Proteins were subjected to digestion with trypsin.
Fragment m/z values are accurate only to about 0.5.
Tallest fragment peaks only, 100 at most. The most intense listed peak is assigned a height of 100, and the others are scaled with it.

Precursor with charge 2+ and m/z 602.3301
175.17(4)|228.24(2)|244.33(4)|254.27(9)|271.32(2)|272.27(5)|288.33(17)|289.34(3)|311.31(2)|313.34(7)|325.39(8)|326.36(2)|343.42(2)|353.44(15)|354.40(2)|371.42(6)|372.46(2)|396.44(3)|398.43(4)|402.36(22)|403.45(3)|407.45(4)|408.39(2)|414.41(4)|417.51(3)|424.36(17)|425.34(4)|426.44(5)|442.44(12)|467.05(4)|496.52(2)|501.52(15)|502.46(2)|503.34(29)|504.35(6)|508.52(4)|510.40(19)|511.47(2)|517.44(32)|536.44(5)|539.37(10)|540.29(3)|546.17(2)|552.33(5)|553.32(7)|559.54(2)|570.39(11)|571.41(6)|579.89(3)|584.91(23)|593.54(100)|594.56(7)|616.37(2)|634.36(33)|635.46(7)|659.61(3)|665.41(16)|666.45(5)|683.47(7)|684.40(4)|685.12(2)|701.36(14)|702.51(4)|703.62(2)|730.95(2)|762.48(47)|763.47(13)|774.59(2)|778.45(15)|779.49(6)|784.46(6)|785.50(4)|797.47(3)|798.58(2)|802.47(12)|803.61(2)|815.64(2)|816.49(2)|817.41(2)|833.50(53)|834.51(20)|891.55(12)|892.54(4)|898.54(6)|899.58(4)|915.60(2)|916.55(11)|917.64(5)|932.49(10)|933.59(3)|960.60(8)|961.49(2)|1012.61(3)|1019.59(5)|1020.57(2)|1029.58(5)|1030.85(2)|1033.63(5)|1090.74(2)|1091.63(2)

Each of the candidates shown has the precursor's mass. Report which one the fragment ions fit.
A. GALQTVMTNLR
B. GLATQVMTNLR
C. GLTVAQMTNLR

C; GLTVAQMTNLR. Matches among the b and y ions: 12 for A, 13 for B and 20 for C.

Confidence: very high
Ions assigned: y1 (175.17) | y2 (288.33) | y3 (402.36) | y4 (503.34) | y5 (634.36) | y6 (762.48) | y7 (833.50) | y8 (932.49) | y9 (1033.63) | y9^2 (517.44) | b3 (272.27) | b4 (371.42) | b5 (442.44) | b6 (570.39) | b7 (701.36) | b8 (802.47) | b9 (916.55) | b10 (1029.58) | y7-NH3 (816.49) | b3-H2O (254.27) | b5-H2O (424.36) | b6-H2O (552.33) | b6-NH3 (553.32) | b7-H2O (683.47) | b8-H2O (784.46) | b9-H2O (898.54) | b10-NH3 (1012.61) | parent-H2O^2 (593.54) | b4 iso1 (372.46) | y3 iso1 (403.45) | b5-H2O iso1 (425.34) | y4 iso1 (504.35) | y5 iso1 (635.46) | b7 iso1 (702.51) | y6 iso1 (763.47) | b8 iso1 (803.61) | y7 iso1 (834.51) | b9 iso1 (917.64) | y8 iso1 (933.59)